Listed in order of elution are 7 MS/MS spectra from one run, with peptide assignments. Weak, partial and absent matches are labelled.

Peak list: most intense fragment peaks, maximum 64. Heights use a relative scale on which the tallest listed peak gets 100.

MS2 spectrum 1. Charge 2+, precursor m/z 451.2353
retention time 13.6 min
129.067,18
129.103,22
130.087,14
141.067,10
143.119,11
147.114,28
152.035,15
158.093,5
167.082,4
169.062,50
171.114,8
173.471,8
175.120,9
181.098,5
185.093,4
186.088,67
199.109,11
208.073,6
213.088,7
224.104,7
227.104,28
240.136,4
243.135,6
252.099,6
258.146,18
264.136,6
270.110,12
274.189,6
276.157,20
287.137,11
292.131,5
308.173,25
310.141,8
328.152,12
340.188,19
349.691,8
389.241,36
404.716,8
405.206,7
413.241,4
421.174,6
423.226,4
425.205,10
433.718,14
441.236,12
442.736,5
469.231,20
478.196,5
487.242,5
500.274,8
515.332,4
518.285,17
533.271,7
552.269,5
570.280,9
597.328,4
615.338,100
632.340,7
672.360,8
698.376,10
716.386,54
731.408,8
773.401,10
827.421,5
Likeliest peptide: GQTPELEK
Estimated confidence: high
Alternatives: none close
Bonds covered: 6 of 7
Source protein: Peptidyl-prolyl cis-trans isomerase ppiD (ppiD, Q1Q206)
Position in protein: 111-118
Termini: one end was not made by the enzyme
Ions assigned: y1 = 147.114, y2 = 276.157, y3 = 389.241, y4 = 518.285, y5 = 615.338, y5^2 = 308.173, y6 = 716.386, b2 = 186.088, b3 = 287.137, y1-H2O = 129.103, y1-NH3 = 130.087, y2-H2O = 258.146, y4-H2O = 500.274, y5-H2O = 597.328, y6-H2O = 698.376, y6-H2O^2 = 349.691, y7-NH3 = 827.421, b2-NH3 = 169.062, b3-NH3 = 270.110, a2 = 158.093, internal TP-CO = 171.114, internal TP-H2O = 181.098, internal TP = 199.109, internal PE = 227.104, internal EL = 243.135, internal TPE-H2O = 310.141, internal TPE = 328.152, internal PEL = 340.188, internal TPEL = 441.236, internal PELE = 469.231

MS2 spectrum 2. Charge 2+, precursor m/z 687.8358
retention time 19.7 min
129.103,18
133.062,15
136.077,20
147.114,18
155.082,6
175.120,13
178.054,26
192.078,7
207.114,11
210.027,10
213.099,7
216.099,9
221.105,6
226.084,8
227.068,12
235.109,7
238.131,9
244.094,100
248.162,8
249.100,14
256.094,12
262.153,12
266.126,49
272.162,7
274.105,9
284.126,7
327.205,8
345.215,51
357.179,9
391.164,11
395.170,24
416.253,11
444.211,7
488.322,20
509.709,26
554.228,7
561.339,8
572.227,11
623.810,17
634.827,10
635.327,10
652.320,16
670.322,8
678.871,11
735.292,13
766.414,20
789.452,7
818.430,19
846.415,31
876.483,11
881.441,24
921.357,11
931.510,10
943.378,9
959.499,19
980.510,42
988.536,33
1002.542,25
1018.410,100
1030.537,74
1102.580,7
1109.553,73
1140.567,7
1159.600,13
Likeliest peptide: AH[Carbamidomethyl]EVDYDTLVR
Estimated confidence: low
Alternatives: [Carbamidomethyl]-AHEVDYDTLVR (very low)
The doubt is over which residue is modified.
Ions assigned for the first candidate: y1 = 175.120, y4 = 488.322, y6 = 766.414, y7 = 881.441, y8 = 980.510, y9 = 1109.553, y10^2 = 652.320, b2 = 266.126, b3 = 395.170, a2 = 238.131, imm Y = 136.077

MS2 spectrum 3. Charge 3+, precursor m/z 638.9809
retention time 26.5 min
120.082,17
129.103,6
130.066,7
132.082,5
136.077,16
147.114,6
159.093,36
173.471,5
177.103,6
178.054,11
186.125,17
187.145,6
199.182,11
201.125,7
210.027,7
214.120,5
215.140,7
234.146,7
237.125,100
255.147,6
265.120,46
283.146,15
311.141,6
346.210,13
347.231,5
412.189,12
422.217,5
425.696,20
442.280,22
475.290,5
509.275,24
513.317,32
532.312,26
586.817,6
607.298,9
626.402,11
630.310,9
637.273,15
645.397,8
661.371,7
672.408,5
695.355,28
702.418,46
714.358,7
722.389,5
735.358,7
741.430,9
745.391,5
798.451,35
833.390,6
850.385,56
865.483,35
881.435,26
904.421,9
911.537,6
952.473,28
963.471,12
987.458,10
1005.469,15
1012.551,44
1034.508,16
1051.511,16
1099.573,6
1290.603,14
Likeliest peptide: [Carbamidomethyl]-GVAHGQQDIAWWYGAAK
Estimated confidence: low
Alternatives: GVAH[Carbamidomethyl]GQQDIAWWYGAAK (very low)
The doubt is over which residue is modified.
Ions assigned for the first candidate: y1 = 147.114, y4 = 346.210, y5 = 509.275, y6 = 695.355, y7 = 881.435, y8 = 952.473, b2 = 214.120, b4 = 422.217, b6 = 607.298, b7 = 735.358, b8 = 850.385, b8^2 = 425.696, b9 = 963.471, b10 = 1034.508, y1-H2O = 129.103, y2-NH3 = 201.125, a2 = 186.125, imm Y = 136.077, imm W = 159.093

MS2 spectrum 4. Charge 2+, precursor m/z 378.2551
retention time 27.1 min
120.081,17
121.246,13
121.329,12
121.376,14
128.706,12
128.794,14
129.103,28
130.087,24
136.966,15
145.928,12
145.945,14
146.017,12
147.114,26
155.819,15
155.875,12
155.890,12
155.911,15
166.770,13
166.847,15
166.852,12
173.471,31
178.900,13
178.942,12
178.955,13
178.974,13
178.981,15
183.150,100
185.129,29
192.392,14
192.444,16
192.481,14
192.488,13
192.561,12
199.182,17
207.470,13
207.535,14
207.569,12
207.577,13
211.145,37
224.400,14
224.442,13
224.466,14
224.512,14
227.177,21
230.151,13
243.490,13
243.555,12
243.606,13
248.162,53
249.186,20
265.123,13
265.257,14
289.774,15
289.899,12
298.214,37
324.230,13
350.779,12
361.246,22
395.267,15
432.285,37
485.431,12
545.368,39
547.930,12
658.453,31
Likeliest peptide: PLIALTK
Estimated confidence: high
Alternatives: none close
Bonds covered: 6 of 6
Source protein: S-layer protein (KsCSTR_09970, A0A6G7GLF5)
Position in protein: 634-640
Termini: one end was not made by the enzyme
Ions assigned: y1 = 147.114, y2 = 248.162, y3 = 361.246, y4 = 432.285, y5 = 545.368, y6 = 658.453, b2 = 211.145, b3 = 324.230, b4 = 395.267, y1-H2O = 129.103, y1-NH3 = 130.087, y2-H2O = 230.151, a2 = 183.150, internal LIA = 298.214

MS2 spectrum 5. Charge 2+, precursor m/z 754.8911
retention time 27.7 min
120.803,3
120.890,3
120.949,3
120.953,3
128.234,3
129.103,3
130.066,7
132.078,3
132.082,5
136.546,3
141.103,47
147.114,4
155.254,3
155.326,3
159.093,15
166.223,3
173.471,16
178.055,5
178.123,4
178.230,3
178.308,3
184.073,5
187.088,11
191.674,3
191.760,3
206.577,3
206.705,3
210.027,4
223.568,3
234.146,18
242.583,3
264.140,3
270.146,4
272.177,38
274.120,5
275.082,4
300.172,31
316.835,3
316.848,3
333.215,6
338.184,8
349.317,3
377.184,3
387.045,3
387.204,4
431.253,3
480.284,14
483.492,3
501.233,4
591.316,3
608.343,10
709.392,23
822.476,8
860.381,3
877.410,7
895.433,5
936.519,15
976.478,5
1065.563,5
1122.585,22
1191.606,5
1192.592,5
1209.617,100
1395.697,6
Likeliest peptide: IWSGENLTQFVSK
Estimated confidence: high
Alternatives: none close
Bonds covered: 12 of 12
Termini: one end was not made by the enzyme
Ions assigned: y1 = 147.114, y2 = 234.146, y3 = 333.215, y4 = 480.284, y5 = 608.343, y6 = 709.392, y7 = 822.476, y8 = 936.519, y9 = 1065.563, y10 = 1122.585, y11 = 1209.617, y12 = 1395.697, b2 = 300.172, b3 = 387.204, y1-H2O = 129.103, y5-NH3 = 591.316, y11-H2O = 1191.606, y11-NH3 = 1192.592, a2 = 272.177, internal WS = 274.120, internal TQF = 377.184, imm W = 159.093

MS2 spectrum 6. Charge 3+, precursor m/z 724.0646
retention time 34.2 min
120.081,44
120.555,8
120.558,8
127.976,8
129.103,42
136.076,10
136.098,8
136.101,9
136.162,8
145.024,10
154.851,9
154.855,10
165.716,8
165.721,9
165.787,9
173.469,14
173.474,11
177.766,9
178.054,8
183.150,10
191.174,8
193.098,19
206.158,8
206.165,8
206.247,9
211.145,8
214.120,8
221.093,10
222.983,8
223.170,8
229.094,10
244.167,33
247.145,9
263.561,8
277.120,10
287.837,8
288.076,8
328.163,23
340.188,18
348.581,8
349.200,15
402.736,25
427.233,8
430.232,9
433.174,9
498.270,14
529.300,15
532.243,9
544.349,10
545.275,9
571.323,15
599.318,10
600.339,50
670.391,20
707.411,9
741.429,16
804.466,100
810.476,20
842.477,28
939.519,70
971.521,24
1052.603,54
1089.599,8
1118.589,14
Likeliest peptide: KVSDVAPIELFETAVNNVKP
Estimated confidence: high
Alternatives: none close
Bonds covered: 13 of 19
Source protein: Small ribosomal subunit protein uS7 (rpsG, Q1Q142)
Position in protein: 53-72
Termini: one end was not made by the enzyme
Ions assigned: y2 = 244.167, y5 = 571.323, y6 = 670.391, y7 = 741.429, y8 = 842.477, y9 = 971.521, y10 = 1118.589, b4 = 430.232, b5 = 529.300, b6 = 600.339, b7^2 = 349.200, b8 = 810.476, b9 = 939.519, b10 = 1052.603, b2-NH3 = 211.145, internal VN = 214.120, internal NN = 229.094, internal FE = 277.120, internal VNN = 328.163, internal PIE = 340.188, internal VNNV = 427.233, imm F = 120.081

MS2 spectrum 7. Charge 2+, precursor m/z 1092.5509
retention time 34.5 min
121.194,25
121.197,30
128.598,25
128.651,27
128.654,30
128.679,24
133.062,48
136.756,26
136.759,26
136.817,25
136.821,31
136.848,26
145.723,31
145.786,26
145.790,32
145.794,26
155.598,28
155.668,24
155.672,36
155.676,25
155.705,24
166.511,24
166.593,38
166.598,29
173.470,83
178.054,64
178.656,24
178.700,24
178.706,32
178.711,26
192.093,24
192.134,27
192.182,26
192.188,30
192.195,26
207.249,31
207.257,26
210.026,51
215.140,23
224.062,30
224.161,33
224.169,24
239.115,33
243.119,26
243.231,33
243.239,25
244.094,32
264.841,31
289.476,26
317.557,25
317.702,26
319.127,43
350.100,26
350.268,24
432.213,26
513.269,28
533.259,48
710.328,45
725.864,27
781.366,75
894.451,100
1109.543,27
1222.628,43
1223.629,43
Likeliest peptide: THWDGLAIGSAISGTALTIGEN
Estimated confidence: fairly high
Alternatives: none close
Bonds covered: 10 of 21
Source protein: Glutamate synthase (NADPH) large chain (KsCSTR_24380, Q1Q3W5)
Position in protein: 131-152
Termini: one end was not made by the enzyme
Ions assigned: y1 = 133.062, y3 = 319.127, y4 = 432.213, y5 = 533.259, b2 = 239.115, b6 = 710.328, b7 = 781.366, b8 = 894.451, b11 = 1109.543, b12 = 1222.628, y2-H2O = 244.094, b12 M+1 = 1223.629

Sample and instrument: The biological material was derived from Candidatus Kuenenia stuttgartensis. The sample: run type: fraction series; strain: CSTR1; material: cell extract; extract: size exclusion fraction F3 (0.5 mL); fraction: F3. Peptides were generated by digestion with trypsin. Spectra from Orbitrap Fusion, fragmentation method HCD.